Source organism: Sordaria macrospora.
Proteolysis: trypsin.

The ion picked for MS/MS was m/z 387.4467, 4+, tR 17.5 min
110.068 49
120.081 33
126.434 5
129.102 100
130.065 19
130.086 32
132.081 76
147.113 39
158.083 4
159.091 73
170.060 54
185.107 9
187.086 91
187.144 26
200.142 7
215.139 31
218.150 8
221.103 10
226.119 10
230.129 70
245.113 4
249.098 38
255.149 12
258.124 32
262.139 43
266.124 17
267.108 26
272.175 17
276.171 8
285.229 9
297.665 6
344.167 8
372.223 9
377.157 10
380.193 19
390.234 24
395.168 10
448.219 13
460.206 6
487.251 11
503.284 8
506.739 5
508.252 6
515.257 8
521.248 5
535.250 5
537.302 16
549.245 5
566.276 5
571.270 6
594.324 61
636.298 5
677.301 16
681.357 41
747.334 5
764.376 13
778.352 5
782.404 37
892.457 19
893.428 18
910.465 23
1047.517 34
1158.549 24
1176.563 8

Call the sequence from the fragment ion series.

Precursor m/z 387.4467, charge 4+, neutral mass 1545.758 Da.

y ladder, starting at 19.018 for water plus a proton, read from the C-terminus:
y1 147.113: +128.095 = K
y2 262.139: +115.026 = D
y3 390.234: +128.095 = K
y4 537.302: +147.068 = F
y5 594.324: +57.022 = G
y6 681.357: +87.033 = S
y7 782.404: +101.047 = T
y8 910.465: +128.061 = Q
y9 1047.517: +137.052 = H
y10 1176.563: +129.046 = E
How far from the last y ion to MH+? 370.20 = a gap, not read here

Sequence with mass gaps: [gap 370.20]EHQTSGFKDK.

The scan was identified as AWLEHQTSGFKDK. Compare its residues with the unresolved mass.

The gap of 370.20 is AWL, calculated 370.200.
The peptide's calculated mass is 1545.758 Da.

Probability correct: 0.99
Identified fragments: 120.081 = imm(F), 129.102 = y1-H2O, 130.086 = y1-NH3, 147.113 = y1, 159.091 = imm(W), 230.129 = a2, 245.113 = y2-NH3, 249.098 = internal EH-H2O, 258.124 = b2, 262.139 = y2, 266.124 = internal HQ, 267.108 = internal EH, 276.171 = internal FK, 297.665 = y5(2+), 372.223 = y3-H2O, 377.157 = internal EHQ-H2O, 380.193 = internal LEH, 390.234 = y3, 395.168 = internal EHQ, 448.219 = internal GFKD, 508.252 = internal LEHQ, 515.257 = y9-H2O(2+), 537.302 = y4, 566.276 = internal WLEH, 594.324 = y5, 681.357 = y6, 782.404 = y7, 892.457 = y8-H2O, 893.428 = y8-NH3, 910.465 = y8, 1047.517 = y9, 1158.549 = y10-H2O, 1176.563 = y10